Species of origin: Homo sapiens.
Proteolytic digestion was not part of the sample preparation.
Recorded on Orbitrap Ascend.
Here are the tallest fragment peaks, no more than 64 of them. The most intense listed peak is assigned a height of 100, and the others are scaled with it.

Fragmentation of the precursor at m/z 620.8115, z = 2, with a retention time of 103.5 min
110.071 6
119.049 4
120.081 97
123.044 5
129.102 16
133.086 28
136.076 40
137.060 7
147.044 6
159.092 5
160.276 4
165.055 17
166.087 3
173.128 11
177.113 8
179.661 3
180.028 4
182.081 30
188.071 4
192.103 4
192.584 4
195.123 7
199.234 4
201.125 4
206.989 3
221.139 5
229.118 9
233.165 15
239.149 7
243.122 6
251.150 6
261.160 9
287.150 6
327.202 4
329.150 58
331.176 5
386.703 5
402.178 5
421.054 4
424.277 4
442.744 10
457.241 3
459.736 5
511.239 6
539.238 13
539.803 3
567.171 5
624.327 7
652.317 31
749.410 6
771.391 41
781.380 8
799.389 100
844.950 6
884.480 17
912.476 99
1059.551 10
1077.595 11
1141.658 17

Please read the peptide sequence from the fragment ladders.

Precursor neutral mass is 1239.608 Da (m/z 620.8115, charge state 2+).

With a proton (1.007) as the starting point, the b ladder from the N-terminus reads:
b ion 402.178: +401.171 = a stretch that the mass alone does not identify
b ion 539.238: +137.060 = H
b ion 652.317: +113.079 = L/I
b ion 799.389: +147.072 = F
b ion 912.476: +113.087 = L/I
b ion 1059.551: +147.075 = F
Last b -> MH+ - H2O (whole peptide): 163.05 = Y

Together the steps give [401.171 Da]HLFLFY, with each open stretch written as its mass. Each L may be isoleucine.

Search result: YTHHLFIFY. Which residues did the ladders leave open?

401.171: YTH, 401.170 by calculation
The peptide's calculated mass is 1239.608 Da.

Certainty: almost certain
Labelled peaks:
- 110.071: H immonium
- 120.081: F immonium
- 136.076: Y immonium
- 182.081: y1+
- 233.165: internal LF-CO
- 251.150: internal HL
- 261.160: internal LF
- 329.150: y2+
- 402.178: b3+
- 511.239: a4+
- 539.238: b4+
- 624.327: a5+
- 652.317: b5+
- 771.391: a6+
- 781.380: b6-H2O+
- 799.389: b6+
- 884.480: a7+
- 912.476: b7+
- 1059.551: b8+